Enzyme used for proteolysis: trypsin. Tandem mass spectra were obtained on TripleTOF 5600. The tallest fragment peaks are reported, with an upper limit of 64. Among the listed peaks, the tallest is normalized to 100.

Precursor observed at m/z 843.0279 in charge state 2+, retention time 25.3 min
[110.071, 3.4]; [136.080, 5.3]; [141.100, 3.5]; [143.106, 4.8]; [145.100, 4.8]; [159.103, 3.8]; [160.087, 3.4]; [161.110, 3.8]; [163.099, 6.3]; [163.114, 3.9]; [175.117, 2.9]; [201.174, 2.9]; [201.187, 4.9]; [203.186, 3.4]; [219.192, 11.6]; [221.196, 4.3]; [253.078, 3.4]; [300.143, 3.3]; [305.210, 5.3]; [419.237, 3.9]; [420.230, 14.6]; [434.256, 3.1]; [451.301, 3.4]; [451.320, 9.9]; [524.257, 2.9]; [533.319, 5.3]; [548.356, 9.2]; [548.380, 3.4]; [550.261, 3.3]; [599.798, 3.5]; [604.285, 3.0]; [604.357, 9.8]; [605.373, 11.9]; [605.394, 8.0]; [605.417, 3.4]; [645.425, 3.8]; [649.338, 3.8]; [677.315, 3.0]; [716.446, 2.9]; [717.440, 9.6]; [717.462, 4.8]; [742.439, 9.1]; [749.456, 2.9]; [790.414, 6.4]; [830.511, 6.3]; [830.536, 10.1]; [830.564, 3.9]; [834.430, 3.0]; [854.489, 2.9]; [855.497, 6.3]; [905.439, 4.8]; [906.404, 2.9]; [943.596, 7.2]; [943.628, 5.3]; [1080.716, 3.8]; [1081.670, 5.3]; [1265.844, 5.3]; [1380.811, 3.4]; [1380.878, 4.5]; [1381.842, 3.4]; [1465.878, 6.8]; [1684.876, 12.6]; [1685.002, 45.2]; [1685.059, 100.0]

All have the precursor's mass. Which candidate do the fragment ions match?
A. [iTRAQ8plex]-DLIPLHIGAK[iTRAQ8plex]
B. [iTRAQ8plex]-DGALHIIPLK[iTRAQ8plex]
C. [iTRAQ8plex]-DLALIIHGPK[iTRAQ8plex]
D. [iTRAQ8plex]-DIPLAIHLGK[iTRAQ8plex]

C

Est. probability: 0.99
Peaks accounted for:
mz,ion
110.071,immonium H
451.320,y1
533.319,b2
548.380,y2
604.357,b3
605.394,y3
717.440,b4
742.439,y4
830.536,b5
943.628,b6
1265.844,y9
1685.059,parent